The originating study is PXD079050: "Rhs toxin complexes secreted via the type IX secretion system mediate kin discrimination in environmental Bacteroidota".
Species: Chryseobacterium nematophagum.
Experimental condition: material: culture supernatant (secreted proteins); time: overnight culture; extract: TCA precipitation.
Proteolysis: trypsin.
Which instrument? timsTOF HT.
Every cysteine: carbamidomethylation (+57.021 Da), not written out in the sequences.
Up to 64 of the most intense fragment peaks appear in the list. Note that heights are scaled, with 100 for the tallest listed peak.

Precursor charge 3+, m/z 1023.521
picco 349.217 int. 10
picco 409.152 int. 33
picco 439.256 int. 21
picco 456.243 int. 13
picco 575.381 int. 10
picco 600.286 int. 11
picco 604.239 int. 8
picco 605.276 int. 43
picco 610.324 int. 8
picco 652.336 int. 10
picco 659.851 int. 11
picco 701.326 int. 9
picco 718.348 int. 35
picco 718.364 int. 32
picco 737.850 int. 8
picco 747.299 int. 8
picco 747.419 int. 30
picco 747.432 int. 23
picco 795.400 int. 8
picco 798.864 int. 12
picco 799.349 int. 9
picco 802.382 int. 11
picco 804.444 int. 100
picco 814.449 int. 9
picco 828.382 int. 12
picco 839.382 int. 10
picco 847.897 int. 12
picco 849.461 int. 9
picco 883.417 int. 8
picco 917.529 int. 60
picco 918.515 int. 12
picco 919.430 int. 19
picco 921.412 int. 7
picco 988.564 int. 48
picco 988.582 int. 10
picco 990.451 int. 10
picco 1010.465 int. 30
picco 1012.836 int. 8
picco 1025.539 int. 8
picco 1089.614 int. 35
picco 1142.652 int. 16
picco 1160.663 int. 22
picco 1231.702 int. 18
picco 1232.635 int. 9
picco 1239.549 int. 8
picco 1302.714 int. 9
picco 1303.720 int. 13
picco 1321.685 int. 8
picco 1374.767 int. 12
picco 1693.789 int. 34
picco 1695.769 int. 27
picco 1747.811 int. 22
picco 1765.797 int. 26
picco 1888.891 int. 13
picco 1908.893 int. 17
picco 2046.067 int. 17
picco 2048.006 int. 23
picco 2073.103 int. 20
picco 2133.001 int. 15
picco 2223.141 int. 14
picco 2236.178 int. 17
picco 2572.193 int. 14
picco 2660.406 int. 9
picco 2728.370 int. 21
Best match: MNYPVIEYQTN[+0.9840]GANVAAAATAIGGDLLTTK (confidence 40%); MNYPVIEYQ[+0.9840]TNGANVAAAATAIGGDLLTTK (confidence 10%); MNYPVIEYQTNGANVAAAATAIGGDLLTTK selected as M+1 (confidence 10%); MNYPVIEYQTNGAN[+0.9840]VAAAATAIGGDLLTTK (confidence 10%)
Labelled peaks for the first candidate:
picco 349.217 int. 10 (n/a)
picco 409.152 int. 33 (b3)
picco 439.256 int. 21 (internal-PVIE)
picco 456.243 int. 13 (n/a)
picco 575.381 int. 10 (y5)
picco 600.286 int. 11 (n/a)
picco 604.239 int. 8 (n/a)
picco 605.276 int. 43 (b5)
picco 610.324 int. 8 (n/a)
picco 652.336 int. 10 (n/a)
picco 659.851 int. 11 (n/a)
picco 701.326 int. 9 (b6-17)
picco 718.348 int. 35 (n/a)
picco 718.364 int. 32 (b6)
picco 737.850 int. 8 (n/a)
picco 747.299 int. 8 (n/a)
picco 747.419 int. 30 (y7)
picco 747.432 int. 23 (n/a)
picco 795.400 int. 8 (n/a)
picco 798.864 int. 12 (n/a)
picco 799.349 int. 9 (n/a)
picco 802.382 int. 11 (n/a)
picco 804.444 int. 100 (y8)
picco 814.449 int. 9 (n/a)
picco 828.382 int. 12 (n/a)
picco 839.382 int. 10 (n/a)
picco 847.897 int. 12 (n/a)
picco 849.461 int. 9 (y19-17^2)
picco 883.417 int. 8 (n/a)
picco 917.529 int. 60 (y9)
picco 918.515 int. 12 (n/a)
picco 919.430 int. 19 (n/a)
picco 921.412 int. 7 (n/a)
picco 988.564 int. 48 (y10)
picco 988.582 int. 10 (n/a)
picco 990.451 int. 10 (n/a)
picco 1010.465 int. 30 (b8)
picco 1012.836 int. 8 (n/a)
picco 1025.539 int. 8 (n/a)
picco 1089.614 int. 35 (y11)
picco 1142.652 int. 16 (y12-18)
picco 1160.663 int. 22 (y12)
picco 1231.702 int. 18 (y13)
picco 1232.635 int. 9 (y25^2)
picco 1239.549 int. 8 (b10)
picco 1302.714 int. 9 (y14)
picco 1303.720 int. 13 (y14+i)
picco 1321.685 int. 8 (y27-18^2)
picco 1374.767 int. 12 (n/a)
picco 1693.789 int. 34 (n/a)
picco 1695.769 int. 27 (b15)
picco 1747.811 int. 22 (n/a)
picco 1765.797 int. 26 (n/a)
picco 1888.891 int. 13 (n/a)
picco 1908.893 int. 17 (b18)
picco 2046.067 int. 17 (n/a)
picco 2048.006 int. 23 (n/a)
picco 2073.103 int. 20 (n/a)
picco 2133.001 int. 15 (n/a)
picco 2223.141 int. 14 (n/a)
picco 2236.178 int. 17 (n/a)
picco 2572.193 int. 14 (n/a)
picco 2660.406 int. 9 (y27)
picco 2728.370 int. 21 (n/a)